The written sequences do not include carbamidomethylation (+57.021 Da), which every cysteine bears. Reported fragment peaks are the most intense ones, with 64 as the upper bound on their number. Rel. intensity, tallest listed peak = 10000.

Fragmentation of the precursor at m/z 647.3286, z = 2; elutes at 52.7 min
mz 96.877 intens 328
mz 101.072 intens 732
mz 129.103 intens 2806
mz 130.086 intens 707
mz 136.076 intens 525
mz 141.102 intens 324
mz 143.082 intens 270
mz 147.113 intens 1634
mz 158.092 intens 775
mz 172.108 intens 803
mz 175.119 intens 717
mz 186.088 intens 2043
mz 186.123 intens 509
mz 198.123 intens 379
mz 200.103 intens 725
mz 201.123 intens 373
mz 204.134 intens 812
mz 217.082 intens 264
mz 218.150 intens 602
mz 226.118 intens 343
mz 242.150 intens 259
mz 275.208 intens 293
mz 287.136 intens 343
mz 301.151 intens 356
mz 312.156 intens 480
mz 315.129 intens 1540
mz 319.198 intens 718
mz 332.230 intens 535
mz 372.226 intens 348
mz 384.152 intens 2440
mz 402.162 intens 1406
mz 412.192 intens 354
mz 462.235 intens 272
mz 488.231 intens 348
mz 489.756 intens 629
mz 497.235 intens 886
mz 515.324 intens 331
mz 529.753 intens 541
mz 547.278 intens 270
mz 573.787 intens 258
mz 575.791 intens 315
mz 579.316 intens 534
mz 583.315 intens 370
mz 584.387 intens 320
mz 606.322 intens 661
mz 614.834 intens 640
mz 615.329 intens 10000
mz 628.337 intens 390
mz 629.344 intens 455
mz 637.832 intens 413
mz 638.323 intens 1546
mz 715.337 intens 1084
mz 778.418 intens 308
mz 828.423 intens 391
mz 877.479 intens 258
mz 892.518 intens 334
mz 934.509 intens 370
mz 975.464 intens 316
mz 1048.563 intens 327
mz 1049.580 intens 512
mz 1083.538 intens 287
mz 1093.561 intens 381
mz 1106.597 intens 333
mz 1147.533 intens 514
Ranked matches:
- LSDRQDLM[Oxidation]TAK	99%
Chemical formula: C52H92N16O20S; Calculated mass: 1292.6395 Da; Precursor mass error: +2.5 ppm; Bond coverage: 7 of 10; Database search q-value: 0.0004; Neutral mass: 1292.643 Da; Residues the ladder does not order: L1-S2, R4-D6
Fragment assignments: 101.07: Q immonium | 129.10: y1-H2O | 130.09: y1-NH3 | 147.11: y1 | 201.12: b2 | 218.15: y2 | 319.20: y3 | 488.23: b8 2+ | 489.76: y8 2+ | 529.75: b9-H2O 2+ | 579.32: y5 | 615.33: precursor-CH4SO 2+ | 638.32: precursor-H2O 2+ | 715.34: b6 | 828.42: b7 | 975.46: b8 | 1083.54: b10-CH4SO | 1147.53: b10

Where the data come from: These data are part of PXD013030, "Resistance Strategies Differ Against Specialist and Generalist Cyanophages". Conditions of this sample: organism: Synechococcus; treatment: cyanophage infection. Cleaved with trypsin. The instrument in this experiment was Q Exactive; ions were fragmented by HCD.